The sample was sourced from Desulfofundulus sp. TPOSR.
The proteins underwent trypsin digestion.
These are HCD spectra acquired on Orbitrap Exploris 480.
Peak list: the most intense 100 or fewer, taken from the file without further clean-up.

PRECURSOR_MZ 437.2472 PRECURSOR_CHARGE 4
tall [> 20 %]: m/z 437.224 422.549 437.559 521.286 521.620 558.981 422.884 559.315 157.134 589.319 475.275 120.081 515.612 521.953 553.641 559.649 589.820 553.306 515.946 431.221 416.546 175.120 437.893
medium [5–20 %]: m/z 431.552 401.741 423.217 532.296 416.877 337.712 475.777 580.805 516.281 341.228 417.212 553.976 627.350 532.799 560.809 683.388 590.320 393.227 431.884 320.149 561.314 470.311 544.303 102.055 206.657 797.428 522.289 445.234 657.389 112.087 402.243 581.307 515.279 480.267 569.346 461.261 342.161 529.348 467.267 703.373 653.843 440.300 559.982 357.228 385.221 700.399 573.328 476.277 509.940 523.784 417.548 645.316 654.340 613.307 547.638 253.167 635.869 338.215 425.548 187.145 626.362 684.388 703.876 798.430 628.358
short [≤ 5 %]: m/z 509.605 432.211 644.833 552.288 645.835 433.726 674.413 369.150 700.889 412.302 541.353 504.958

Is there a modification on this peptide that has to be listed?
The answer is no.

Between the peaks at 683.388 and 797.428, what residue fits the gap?
That is a gap of 114.040, so it matches asparagine (N) (residue mass 114.043).

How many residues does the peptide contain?
It has 15 residues.

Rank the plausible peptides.
1) AIRVEGGNFQLVMRR (confidence 99%)

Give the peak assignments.
521.286 = y13+++, 521.620 = y13+++ isotope, 558.981 = y14+++, 559.315 = y14+++ isotope, 157.134 = a2, 589.319 = y10++, 475.275 = y7++, 120.081 = F immonium, 521.953 = y13+++ 2nd isotope, 559.649 = y14+++ 2nd isotope, 589.820 = y10++ isotope, 175.120 = y1, 401.741 = y6++, 532.296 = y8++, 337.712 = y5++, 475.777 = y7++ isotope, 580.805 = y10-NH3++, 341.228 = b3, 532.799 = y8++ isotope, 560.809 = y9++, 683.388 = b7, 590.320 = y10++ 2nd isotope, 393.227 = y6-NH3++, 561.314 = y9++ isotope, 544.303 = y4-NH3, 102.055 = E immonium, 797.428 = b8, 522.289 = y13+++ 3rd isotope, 445.234 = y3-NH3, 657.389 = y5-NH3, 112.087 = R-NH3 immonium, 402.243 = y6++ isotope, 581.307 = y10-NH3++ isotope, 569.346 = b5, 703.373 = y12++, 653.843 = y11++, 440.300 = b4, 559.982 = y14+++ 3rd isotope, 385.221 = internal-RVE, 476.277 = y7++ 2nd isotope, 523.784 = y8-NH3++, 654.340 = y11++ isotope, 338.215 = y5++ isotope, 626.362 = b6, 684.388 = b7 isotope, 703.876 = y12++ isotope, 798.430 = b8 isotope, 644.833 = y11-H2O++, 674.413 = y5, 412.302 = a4

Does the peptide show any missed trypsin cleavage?
Number missed: 2, directly after R3 and R14.

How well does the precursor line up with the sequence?
The calculated m/z is 437.2452, so the error is +4.5 ppm.

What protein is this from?
UPF0251 protein SAMN02745219_01049 (SAMN02745219_01049, A0A1M6DY21, Desulfofundulus thermosubterraneus), residues 86 to 100.

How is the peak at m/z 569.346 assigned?
Peak at m/z 569.346, assigned b5: the first 5 residues (AIRVE), charge 1+.